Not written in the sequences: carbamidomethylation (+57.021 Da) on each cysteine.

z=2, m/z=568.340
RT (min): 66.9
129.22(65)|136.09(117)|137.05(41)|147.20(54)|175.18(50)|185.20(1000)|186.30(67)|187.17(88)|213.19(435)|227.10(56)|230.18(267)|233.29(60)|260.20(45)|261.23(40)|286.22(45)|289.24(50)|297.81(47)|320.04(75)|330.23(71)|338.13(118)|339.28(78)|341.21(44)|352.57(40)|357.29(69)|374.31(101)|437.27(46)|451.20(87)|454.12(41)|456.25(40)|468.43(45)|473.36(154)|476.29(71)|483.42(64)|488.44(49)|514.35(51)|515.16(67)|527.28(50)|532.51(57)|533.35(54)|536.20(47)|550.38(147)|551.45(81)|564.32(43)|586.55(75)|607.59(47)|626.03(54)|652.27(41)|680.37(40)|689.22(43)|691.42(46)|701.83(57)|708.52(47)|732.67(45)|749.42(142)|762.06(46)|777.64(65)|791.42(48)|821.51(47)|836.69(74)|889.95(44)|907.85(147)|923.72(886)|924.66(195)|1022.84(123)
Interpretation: IVSSYIVNLK [firm]
Modifications: none; Monoisotopic mass: 1134.6649 Da; Explained intensity: 56%; Neutral mass: 1134.665 Da; Residues whose order the peaks leave open: none
Assigned peaks: [(129.22, "y1-H2O"), (136.09, "imm Y"), (147.20, "y1"), (185.20, "a2"), (213.19, "b2"), (260.20, "y2"), (357.29, "y3-NH3"), (374.31, "y3"), (473.36, "y4"), (532.51, "b5-H2O"), (550.38, "b5"), (586.55, "y5"), (749.42, "y6"), (836.69, "y7"), (923.72, "y8"), (924.66, "y8 M+1"), (1022.84, "y9")]

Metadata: The protein sample was treated with trypsin for digestion. Precursors were fragmented using HCD. Fragment tolerance: 0.5 m/z.